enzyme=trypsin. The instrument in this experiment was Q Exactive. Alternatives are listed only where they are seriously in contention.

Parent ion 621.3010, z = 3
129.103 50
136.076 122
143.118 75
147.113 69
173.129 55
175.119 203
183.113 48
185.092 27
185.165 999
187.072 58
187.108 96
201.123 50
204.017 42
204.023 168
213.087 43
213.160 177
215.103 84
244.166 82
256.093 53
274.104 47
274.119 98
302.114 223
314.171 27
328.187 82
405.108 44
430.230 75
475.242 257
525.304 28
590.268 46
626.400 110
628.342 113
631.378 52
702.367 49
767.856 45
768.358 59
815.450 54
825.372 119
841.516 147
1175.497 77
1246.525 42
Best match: VIDASLC[+57.0215]EDLRDWNR 90%
PTMs: carbamidomethylation on C7
Calculated monoisotopic mass: 1860.8788 Da
Precursor error: +1.2 ppm
Measured neutral mass: 1860.881 Da
Peptide ends: one end was not made by the enzyme
Residues the ladder does not order: V1-I2, A4-D9, L10-R11, W13-N14
Ions assigned:
mz,ion
173.129,int. SL-CO
175.119,y1
183.113,int. SL-H2O
185.165,a2
187.072,int. DA
201.123,int. SL
213.160,b2
256.093,int. DAS-H2O
274.104,int. DAS
274.119,int. DW-CO
302.114,int. DW
328.187,b3
405.108,int. C[+57.0215]ED
430.230,y6++
475.242,y3
590.268,y4
767.856,y12++
768.358,y12++ isotope
825.372,y13++
1246.525,y9-NH3